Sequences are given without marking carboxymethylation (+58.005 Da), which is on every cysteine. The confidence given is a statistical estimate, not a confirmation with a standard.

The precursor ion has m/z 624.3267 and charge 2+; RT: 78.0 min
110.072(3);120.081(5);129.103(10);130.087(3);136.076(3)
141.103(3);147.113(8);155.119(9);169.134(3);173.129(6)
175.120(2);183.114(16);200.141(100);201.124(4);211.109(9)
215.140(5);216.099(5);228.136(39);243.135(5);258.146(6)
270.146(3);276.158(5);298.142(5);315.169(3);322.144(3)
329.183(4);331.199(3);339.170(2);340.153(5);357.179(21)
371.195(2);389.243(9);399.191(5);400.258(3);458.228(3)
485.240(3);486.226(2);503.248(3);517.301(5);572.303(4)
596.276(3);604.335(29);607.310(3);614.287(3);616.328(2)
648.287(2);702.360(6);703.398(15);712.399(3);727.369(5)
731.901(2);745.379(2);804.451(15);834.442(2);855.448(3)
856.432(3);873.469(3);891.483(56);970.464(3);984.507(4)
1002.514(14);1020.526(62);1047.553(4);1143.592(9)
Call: NLESTVSQIEK
Conf.: near certain
Not ruled out: nothing close
Calculated monoisotopic mass: 1246.6405 Da; Precursor mass error: -1.3 ppm; Protein: Rho-associated protein kinase 1 (ROCK1, Q13464); Protein's organism: Homo sapiens; Neutral mass: 1246.639 Da; Order taken from the database: N1-L2
Peak assignments: 200.141 (a2), 1020.526 (y9), 891.483 (y8), 228.136 (b2), 604.335 (y5), 357.179 (b3), 183.114 (internal-TV-H2O), 804.451 (y7), 703.398 (y6), 1002.514 (y9-H2O), 129.103 (y1-H2O), 211.109 (b2-NH3), 389.243 (y3), 147.113 (y1), 258.146 (y2-H2O), 173.129 (internal-TV-CO), 340.153 (b3-NH3), 216.099 (internal-SQ), 243.135 (internal-LE), 517.301 (y4), 276.158 (y2), 215.140 (internal-LE-CO), 201.124 (internal-TV), 329.183 (a3), 873.469 (y8-H2O), 315.169 (internal-VSQ), 130.087 (y1-NH3), 458.228 (internal-SQIE), 371.195 (internal-QIE), 339.170 (b3-H2O)

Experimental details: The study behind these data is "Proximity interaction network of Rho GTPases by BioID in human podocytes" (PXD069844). The origin of the sample is Homo sapiens. Sample details: material: immortalized podocytes, streptavidin pulldown; treatment: BioID bait Cdc42; genotype: wild type. Digestion was done with trypsin. Acquired on Orbitrap Fusion.